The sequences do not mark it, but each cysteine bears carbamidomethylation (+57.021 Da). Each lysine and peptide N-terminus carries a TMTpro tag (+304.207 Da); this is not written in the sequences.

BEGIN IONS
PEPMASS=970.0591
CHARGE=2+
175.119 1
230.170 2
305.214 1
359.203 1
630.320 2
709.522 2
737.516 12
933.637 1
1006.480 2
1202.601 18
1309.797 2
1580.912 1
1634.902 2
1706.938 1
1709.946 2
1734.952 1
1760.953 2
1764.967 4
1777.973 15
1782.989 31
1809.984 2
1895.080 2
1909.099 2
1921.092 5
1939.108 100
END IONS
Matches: {"KPVTTSSPSSPSR": "highly likely, 90%"}
Precursor error: +0.3 ppm
Explained intensity: 67%
Cleavages seen: 5 of 12
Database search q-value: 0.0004
Protein's organism: Python bivittatus
Neutral mass: 1938.104 Da
Interpreted peaks: 1939.108: prec | 1202.601: y12 | 737.516: b1 | 709.522: a1 | 630.320: y6 | 1006.480: y10 | 1309.797: b7 | 305.214: tag ion | 1580.912: b10 | 933.637: b3 | 359.203: y3 | 175.119: y1

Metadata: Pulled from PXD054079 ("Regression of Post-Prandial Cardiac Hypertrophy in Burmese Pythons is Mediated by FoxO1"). The specimen is from Python bivittatus. Sample conditions: material: heart ventricle tissue; mixed: pooled feeding timepoints (TMT multiplex). Protease: trypsin. What were the spectra measured on? Q Exactive HF-X. Charge deconvolution was applied to those fragments whose charge was readable.